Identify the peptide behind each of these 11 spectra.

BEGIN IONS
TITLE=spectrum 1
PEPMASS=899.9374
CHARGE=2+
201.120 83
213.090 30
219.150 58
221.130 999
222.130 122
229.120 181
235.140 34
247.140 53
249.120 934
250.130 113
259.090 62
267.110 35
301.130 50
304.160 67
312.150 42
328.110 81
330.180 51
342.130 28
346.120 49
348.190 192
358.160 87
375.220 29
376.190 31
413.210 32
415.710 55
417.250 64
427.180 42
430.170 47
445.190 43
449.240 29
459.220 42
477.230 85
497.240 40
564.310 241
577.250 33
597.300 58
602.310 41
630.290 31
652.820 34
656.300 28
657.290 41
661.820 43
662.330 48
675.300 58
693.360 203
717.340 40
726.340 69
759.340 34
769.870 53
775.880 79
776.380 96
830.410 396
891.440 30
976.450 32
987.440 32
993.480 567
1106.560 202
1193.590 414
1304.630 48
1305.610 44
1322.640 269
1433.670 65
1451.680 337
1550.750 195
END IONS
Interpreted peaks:
304.160 y2
417.250 y3
564.310 y4
693.360 y5
830.410 y6
993.480 y7
497.240 y7++
1106.560 y8
1193.590 y9
597.300 y9++
1322.640 y10
661.820 y10++
1451.680 y11
726.340 y11++
1550.750 y12
775.880 y12++
249.120 b2
348.190 b3
477.230 b4
976.450 y7-NH3
1304.630 y10-H2O
1305.610 y10-NH3
652.820 y10-H2O++
1433.670 y11-H2O
717.340 y11-H2O++
330.180 b3-H2O
459.220 b4-H2O
675.300 b6-H2O
221.130 a2
449.240 a4
259.090 int(EE)
267.110 int(HE)
301.130 int(YH)
358.160 int(VEE)
430.170 int(YHE)
445.190 int(VEES)
776.380 y12++ isotope
Peptide: TFVEESIYHEFLER
Assignment confidence: 0.99
Also possible: n/a
Modifications: none

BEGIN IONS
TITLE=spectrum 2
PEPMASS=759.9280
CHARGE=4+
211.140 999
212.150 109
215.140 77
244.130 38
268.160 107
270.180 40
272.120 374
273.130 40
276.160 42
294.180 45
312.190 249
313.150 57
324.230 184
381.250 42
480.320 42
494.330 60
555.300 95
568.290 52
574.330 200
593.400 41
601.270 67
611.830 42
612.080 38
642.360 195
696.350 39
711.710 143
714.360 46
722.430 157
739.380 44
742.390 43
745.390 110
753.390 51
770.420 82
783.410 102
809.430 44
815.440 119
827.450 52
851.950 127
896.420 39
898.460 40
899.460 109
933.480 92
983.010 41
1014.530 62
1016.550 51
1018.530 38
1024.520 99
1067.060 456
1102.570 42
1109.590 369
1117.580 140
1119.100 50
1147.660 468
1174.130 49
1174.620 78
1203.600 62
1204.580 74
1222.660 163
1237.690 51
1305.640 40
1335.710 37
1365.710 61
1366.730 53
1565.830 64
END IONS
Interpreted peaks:
642.360 y5
770.420 y6
899.460 y7
1109.590 y9
555.300 y9++
1237.690 y10
1366.730 y11
1565.830 y14
783.410 y14++
851.950 y15++
568.290 y15+++
933.480 y16++
983.010 y17++
1018.530 y18++
1067.060 y19++
711.710 y19+++
1117.580 y20++
745.390 y20+++
1174.130 y21++
1222.660 y22++
815.440 y22+++
1335.710 y24++
270.180 b3
480.320 b5
593.400 b6
753.390 y6-NH3
294.180 int(PLT-H2O)
312.190 int(PLT)
324.230 int(PLL)
Peptide: LGVPLLPLTPAVYHGAAEKPIEQPIQER
Assignment confidence: 0.99
Also possible: n/a
Modifications: none

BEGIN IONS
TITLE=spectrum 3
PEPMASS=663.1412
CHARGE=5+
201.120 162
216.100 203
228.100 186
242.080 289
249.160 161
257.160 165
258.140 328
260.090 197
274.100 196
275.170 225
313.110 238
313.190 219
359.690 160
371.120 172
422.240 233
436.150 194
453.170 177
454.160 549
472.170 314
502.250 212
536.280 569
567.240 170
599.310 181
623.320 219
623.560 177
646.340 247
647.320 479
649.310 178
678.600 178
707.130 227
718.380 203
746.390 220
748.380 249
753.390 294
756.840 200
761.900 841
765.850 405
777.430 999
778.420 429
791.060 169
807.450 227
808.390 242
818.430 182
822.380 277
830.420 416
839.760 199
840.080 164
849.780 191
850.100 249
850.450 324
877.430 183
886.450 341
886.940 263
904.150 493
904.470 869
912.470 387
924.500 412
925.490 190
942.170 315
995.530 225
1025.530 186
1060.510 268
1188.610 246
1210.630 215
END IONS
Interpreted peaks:
275.170 y2
422.240 y3
536.280 y4
777.430 y6
924.500 y7
995.530 y8
1210.630 y10
761.900 y13++
849.780 y21+++
904.150 y22+++
216.100 b2
257.160 y2-H2O
258.140 y2-NH3
647.320 y5-NH3
753.390 y13-NH3++
313.110 b3-H2O
371.120 b4-NH3
472.170 b5-NH3
765.850 b13-H2O++
822.380 b14-H2O++
886.450 b15-H2O++
886.940 b15-NH3++
260.090 int(SDG)
313.190 int(KPS)
Peptide: QSDGTLYEFRTYSLKPSKTNAFLQNFQK
Assignment confidence: 0.90
Also possible: n/a
Modifications: none

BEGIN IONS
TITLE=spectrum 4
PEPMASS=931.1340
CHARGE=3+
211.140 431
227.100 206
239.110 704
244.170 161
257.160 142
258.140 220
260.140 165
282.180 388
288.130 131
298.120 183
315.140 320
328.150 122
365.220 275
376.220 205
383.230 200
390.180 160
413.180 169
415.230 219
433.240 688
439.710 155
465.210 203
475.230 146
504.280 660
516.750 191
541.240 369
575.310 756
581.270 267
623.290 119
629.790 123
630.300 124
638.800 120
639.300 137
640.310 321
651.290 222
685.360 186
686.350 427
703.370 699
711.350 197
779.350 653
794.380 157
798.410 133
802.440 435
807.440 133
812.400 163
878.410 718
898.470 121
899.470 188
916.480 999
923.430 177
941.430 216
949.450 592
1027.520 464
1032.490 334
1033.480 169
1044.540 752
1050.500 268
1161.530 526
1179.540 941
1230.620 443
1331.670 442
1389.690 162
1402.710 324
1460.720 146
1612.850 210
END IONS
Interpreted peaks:
376.220 y3
433.240 y4
504.280 y5
575.310 y6
703.370 y7
802.440 y8
916.480 y9
1044.540 y10
1230.620 y11
1331.670 y12
1402.710 y13
1612.850 y15
239.110 b2
465.210 b4
651.290 b5
779.350 b6
390.180 b6++
878.410 b7
439.710 b7++
949.450 b8
475.230 b8++
1050.500 b9
1179.540 b10
638.800 b11++
1389.690 b12
1460.720 b13
257.160 y2-H2O
258.140 y2-NH3
415.230 y4-H2O
685.360 y7-H2O
686.350 y7-NH3
898.470 y9-H2O
899.470 y9-NH3
1027.520 y10-NH3
798.410 y15-NH3++
1032.490 b9-H2O
1033.480 b9-NH3
516.750 b9-H2O++
1161.530 b10-H2O
581.270 b10-H2O++
629.790 b11-H2O++
623.290 a5
282.180 int(PIA)
328.150 int(TEP)
383.230 int(PIAT)
413.180 int(PEW)
541.240 int(PEWQ)
640.310 int(PEWQV)
711.350 int(PEWQVA)
639.300 b11++ isotope
Peptide: THPEWQVATEPIATWQNVQAAGTQK
Assignment confidence: 0.99
Also possible: n/a
Modifications: none

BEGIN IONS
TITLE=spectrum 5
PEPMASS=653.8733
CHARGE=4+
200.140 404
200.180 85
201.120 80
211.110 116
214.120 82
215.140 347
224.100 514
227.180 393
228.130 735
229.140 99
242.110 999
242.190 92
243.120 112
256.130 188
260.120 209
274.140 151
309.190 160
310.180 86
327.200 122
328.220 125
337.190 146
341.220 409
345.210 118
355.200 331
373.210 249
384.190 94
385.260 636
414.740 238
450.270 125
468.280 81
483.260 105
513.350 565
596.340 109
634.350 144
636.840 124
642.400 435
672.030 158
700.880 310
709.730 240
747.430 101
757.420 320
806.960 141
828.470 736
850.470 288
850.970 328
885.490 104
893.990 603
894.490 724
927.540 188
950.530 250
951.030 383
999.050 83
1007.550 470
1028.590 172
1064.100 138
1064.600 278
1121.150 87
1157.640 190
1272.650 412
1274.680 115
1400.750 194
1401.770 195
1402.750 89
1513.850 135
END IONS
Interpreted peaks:
385.260 y3
513.350 y4
642.400 y5
828.470 y6
414.740 y6++
927.540 y7
1028.590 y8
1157.640 y9
1272.650 y10
636.840 y10++
1400.750 y11
700.880 y11++
1513.850 y12
757.420 y12++
806.960 y13++
850.470 y14++
893.990 y15++
596.340 y15+++
950.530 y16++
1007.550 y17++
672.030 y17+++
1064.100 y18++
709.730 y18+++
747.430 y19+++
260.120 b3
373.210 b4
885.490 y15-NH3++
999.050 y17-NH3++
242.110 b3-H2O
355.200 b4-H2O
468.280 b5-H2O
215.140 int(TL)
256.130 int(SSV-H2O)
274.140 int(SSV)
341.220 int(IIN)
850.970 y14++ isotope
894.490 y15++ isotope
951.030 y16++ isotope
1064.600 y18++ isotope
Peptide: GTTLIINLSSVLKDETVWEKPLR
Assignment confidence: 0.99
Also possible: n/a
Modifications: none

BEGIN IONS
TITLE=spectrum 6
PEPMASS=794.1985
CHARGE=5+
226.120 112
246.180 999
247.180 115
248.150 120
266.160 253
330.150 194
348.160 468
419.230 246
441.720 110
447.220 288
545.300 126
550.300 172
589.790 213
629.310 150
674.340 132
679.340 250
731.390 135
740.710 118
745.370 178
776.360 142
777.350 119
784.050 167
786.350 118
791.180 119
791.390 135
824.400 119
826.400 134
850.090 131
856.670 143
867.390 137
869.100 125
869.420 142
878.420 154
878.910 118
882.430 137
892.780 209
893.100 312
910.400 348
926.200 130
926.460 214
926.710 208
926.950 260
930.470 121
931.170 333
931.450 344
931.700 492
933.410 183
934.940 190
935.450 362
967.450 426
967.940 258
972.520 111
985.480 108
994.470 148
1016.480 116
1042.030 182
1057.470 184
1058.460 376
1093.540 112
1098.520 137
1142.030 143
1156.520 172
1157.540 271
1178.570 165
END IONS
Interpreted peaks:
246.180 y2
545.300 y5
674.340 y6
745.370 y7
882.430 y8
441.720 y8++
1178.570 y11
589.790 y11++
266.160 b2
985.480 b17++
1042.030 b18++
740.710 b19+++
826.400 b21+++
850.090 b22+++
869.100 b23+++
892.780 b24+++
930.470 b25+++
935.450 y9-H2O
1098.520 y21-H2O++
248.150 b2-H2O
926.460 b16-NH3++
Peptide: HKDVAEEISNYRPTIDTLHEQAGALPQAHAESPDVK
Assignment confidence: 0.90
Also possible: n/a
Modifications: none

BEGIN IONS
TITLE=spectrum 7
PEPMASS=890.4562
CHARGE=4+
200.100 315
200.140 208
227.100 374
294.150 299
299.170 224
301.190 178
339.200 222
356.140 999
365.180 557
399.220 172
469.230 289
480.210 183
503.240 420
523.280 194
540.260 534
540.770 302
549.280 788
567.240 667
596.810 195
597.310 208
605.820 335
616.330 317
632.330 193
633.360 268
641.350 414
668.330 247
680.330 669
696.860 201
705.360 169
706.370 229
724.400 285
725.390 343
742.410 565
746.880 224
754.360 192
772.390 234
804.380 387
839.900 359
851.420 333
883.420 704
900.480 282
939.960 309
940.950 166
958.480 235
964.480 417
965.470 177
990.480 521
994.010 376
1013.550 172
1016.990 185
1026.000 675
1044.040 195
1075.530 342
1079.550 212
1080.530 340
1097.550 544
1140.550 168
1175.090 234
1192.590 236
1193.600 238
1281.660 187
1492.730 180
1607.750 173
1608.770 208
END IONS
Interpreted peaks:
294.150 y2
365.180 y3
480.210 y4
567.240 y5
680.330 y6
964.480 y9
1192.590 y11
1492.730 y14
746.880 y14++
641.350 b6
742.410 b7
1097.550 b10
549.280 b10++
605.820 b11++
1281.660 b12
705.360 b13++
301.190 y3-CH4SO
616.330 y6-CH4SO
900.480 y9-CH4SO
1016.990 y20-NH3++
523.280 b5-NH3
724.400 b7-H2O
725.390 b7-NH3
1079.550 b10-H2O
1080.530 b10-NH3
540.770 b10-NH3++
1193.600 b11-NH3
596.810 b11-H2O++
597.310 b11-NH3++
632.330 b12-H2O++
696.860 b13-NH3++
1175.090 b23-NH3++
299.170 int(AQV)
469.230 int(PEEI)
668.330 int(PEEIAQ)
Peptide: QSKPVTTPEEIAQVATISANGDKDIGNIISDAM(+15.99)K via the M+1 peak
Assignment confidence: 0.90
Also possible: n/a
Modifications: oxidation on M33

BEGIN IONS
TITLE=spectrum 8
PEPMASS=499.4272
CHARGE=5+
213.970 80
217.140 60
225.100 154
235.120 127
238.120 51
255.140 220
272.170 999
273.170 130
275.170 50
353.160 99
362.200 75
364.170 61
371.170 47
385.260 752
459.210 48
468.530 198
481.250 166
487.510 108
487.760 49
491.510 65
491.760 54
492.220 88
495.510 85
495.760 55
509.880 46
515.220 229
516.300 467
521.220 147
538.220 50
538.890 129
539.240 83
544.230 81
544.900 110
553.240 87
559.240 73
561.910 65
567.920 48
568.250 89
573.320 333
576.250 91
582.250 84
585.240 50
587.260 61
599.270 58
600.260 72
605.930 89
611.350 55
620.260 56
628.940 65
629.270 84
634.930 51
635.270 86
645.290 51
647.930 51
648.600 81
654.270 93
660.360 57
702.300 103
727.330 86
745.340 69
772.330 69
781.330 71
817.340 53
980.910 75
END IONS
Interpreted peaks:
272.170 y2
385.260 y3
516.300 y4
573.320 y5
660.360 y6
745.340 b7
781.330 b14++
521.220 b14+++
544.900 b15+++
238.120 b3-H2O
599.270 b6-H2O
727.330 b7-H2O
364.170 b7-H2O++
772.330 b14-H2O++
980.910 b19-NH3++
225.100 int(HS)
235.120 int(PH)
353.160 int(SHQ)
459.210 int(PHSH)
702.300 int(PQHSDH)
Peptide: GTPHSHQPQHSDHDASNSGMLPR
Assignment confidence: 0.90
Also possible: n/a
Modifications: none

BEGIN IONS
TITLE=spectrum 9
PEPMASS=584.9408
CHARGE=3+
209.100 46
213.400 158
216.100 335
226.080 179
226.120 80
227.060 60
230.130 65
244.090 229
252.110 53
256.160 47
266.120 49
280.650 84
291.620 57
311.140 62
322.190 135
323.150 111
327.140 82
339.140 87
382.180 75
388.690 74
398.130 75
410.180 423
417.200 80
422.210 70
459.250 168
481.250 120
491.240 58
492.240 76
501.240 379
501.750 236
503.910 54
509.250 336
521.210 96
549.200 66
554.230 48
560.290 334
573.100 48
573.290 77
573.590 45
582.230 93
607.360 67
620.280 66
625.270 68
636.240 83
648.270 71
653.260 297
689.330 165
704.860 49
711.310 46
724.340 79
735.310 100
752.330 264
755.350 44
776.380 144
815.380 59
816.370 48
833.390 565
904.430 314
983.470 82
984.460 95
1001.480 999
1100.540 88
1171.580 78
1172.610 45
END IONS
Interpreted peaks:
322.190 y2
459.250 y3
230.130 y3++
560.290 y4
280.650 y4++
689.330 y5
776.380 y6
388.690 y6++
833.390 y7
417.200 y7++
904.430 y8
1001.480 y9
501.240 y9++
1100.540 y10
1171.580 y11
755.350 y15++
503.910 y15+++
244.090 b2
582.230 b6
291.620 b6++
653.260 b7
327.140 b7++
752.330 b8
815.380 y7-H2O
816.370 y7-NH3
983.470 y9-H2O
984.460 y9-NH3
492.240 y9-H2O++
226.080 b2-H2O
636.240 b7-NH3
735.310 b8-NH3
216.100 a2
554.230 a6
625.270 a7
724.340 a8
226.120 int(PAG)
252.110 int(GGH)
339.140 int(SGGH)
Peptide: NESGGHAVPAGSETHFR
Assignment confidence: 0.99
Also possible: n/a
Modifications: none

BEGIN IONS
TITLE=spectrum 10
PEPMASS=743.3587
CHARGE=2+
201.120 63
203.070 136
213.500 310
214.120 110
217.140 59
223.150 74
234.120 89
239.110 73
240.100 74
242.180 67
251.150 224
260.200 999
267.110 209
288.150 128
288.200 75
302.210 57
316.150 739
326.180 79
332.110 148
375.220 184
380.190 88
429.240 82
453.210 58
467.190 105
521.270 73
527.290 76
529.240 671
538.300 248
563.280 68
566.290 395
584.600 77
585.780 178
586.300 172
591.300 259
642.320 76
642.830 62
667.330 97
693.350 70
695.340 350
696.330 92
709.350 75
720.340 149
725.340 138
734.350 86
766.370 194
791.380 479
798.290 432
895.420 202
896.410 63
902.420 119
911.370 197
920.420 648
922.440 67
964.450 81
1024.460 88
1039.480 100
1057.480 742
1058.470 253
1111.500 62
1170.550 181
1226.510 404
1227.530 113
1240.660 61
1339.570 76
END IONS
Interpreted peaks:
260.200 y2
375.220 y3
591.300 y5
720.340 y6
791.380 y7
920.420 y8
1057.480 y9
529.240 y9++
1170.550 y10
585.780 y10++
642.320 y11++
203.070 b2
316.150 b3
429.240 b4
566.290 b5
695.340 b6
766.370 b7
895.420 b8
1111.500 b10
1226.510 b11
902.420 y8-H2O
1039.480 y9-H2O
964.450 b9-H2O
288.150 a3
538.300 a5
734.350 p-H2O++
251.150 int(LH)
267.110 int(HE)
332.110 int(SED)
380.190 int(LHE)
467.190 int(HEAE)
Peptide: SDILHEAESEDLK
Assignment confidence: 0.99
Also possible: n/a
Modifications: none

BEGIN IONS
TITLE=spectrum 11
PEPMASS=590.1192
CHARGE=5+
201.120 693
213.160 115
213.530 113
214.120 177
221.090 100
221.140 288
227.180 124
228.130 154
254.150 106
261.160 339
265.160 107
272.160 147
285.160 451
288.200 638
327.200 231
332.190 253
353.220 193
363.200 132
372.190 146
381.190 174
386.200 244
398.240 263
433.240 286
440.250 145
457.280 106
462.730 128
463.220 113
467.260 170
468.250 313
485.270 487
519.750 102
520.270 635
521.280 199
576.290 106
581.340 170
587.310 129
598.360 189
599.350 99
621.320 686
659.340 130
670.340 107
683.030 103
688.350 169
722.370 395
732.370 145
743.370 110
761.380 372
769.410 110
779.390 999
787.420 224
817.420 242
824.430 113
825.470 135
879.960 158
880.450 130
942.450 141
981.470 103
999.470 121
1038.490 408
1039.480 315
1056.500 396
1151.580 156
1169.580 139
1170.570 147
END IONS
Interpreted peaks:
288.200 y2
817.420 y7
732.370 y13++
824.430 y15++
659.340 y18+++
683.030 y19+++
201.120 b2
587.310 b5
688.350 b6
787.420 b7
386.200 y3-NH3
879.960 y16-NH3++
440.250 b4-H2O
670.340 b6-H2O
769.410 b7-H2O
254.150 int(ATV-H2O)
272.160 int(ATV)
Peptide: LSKEETVLATVQALHTASHLSQQADLR
Assignment confidence: 0.90
Also possible: n/a
Modifications: none

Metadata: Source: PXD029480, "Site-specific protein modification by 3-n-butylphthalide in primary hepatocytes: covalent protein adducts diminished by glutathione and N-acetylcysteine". Sample origin: Rattus norvegicus. Digestion of the proteins employed trypsin. The mass spectrometer used for acquisition was Q Exactive HF-X.